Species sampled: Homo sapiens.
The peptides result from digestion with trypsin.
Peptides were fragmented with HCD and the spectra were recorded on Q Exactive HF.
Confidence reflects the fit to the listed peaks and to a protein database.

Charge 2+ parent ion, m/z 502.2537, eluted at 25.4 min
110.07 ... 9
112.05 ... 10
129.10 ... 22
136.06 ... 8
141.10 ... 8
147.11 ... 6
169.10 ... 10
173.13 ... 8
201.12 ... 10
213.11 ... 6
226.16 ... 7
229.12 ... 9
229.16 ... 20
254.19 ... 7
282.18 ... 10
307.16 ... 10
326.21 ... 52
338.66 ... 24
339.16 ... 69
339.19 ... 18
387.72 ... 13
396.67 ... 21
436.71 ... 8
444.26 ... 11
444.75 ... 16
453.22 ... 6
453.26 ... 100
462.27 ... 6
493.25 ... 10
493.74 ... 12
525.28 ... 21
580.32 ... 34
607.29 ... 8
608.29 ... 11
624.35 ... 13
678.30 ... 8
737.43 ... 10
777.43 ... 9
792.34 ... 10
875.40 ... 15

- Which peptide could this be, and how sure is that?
  S[Phospho]VLVPHGSK [99%]

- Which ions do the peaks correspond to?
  [(147.11, "y1"), (525.28, "y5"), (624.35, "y6"), (737.43, "y7"), (129.10, "y1-H2O"), (169.10, "b2-H3PO4"), (282.18, "b3-H3PO4"), (453.26, "parent-H3PO4++"), (493.25, "parent-H2O++"), (493.74, "parent-NH3++"), (110.07, "Imm-H")]

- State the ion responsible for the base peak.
  m/z 453.26 is identified as parent-H3PO4++, representing the whole peptide after loss of phosphoric acid.

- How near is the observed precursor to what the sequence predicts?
  Against the calculated m/z of 502.2522, the error is +2.9 ppm.

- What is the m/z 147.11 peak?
  The peak at m/z 147.11 comes from y1, that is, the last residue (K), charge 1+.

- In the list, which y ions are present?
  y1, y5, y6 and y7.